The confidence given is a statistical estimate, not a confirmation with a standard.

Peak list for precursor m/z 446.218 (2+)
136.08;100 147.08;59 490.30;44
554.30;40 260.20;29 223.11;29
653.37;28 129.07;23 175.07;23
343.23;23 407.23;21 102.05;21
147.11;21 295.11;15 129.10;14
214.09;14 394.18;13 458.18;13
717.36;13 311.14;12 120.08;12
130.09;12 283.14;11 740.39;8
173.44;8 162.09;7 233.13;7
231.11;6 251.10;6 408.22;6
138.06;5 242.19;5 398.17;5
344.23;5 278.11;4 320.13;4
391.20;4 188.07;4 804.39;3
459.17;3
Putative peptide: SSYFM[Oxidation]LK, 0.99
Share of listed intensity explained: 81% | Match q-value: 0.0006 | Protein: 2-hydroxyglutaryl-CoA dehydratase D-component (hgdB, D5RC19) | Location: 202-208 | Taxon: Fusobacterium nucleatum | Observed mass: 890.421 Da | Residues whose order the peaks leave open: none
Peak annotations: 136.08 Y immonium, 147.08 a2, 490.30 y4-CH4SO, 554.30 y4, 260.20 y2, 223.11 internal SY-CO, 653.37 y5-CH4SO, 175.07 b2, 343.23 y3-CH4SO, 407.23 y3, 147.11 y1, 295.11 internal FM[Oxidation], 129.10 y1-H2O, 458.18 internal YFM[Oxidation], 717.36 y5, 311.14 internal YF, 120.08 F immonium, 130.09 y1-NH3, 283.14 internal YF-CO, 740.39 y6-CH4SO, 251.10 internal SY, 242.19 y2-H2O, 398.17 internal SYF, 320.13 b3-H2O, 804.39 y6

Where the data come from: Material from Fusobacterium nucleatum subsp. nucleatum ATCC 23726 was analysed. Recorded for this sample: strain: ATCC 23726. Protein digestion was performed with trypsin. Precursors were fragmented using HCD; instrument: Orbitrap Fusion.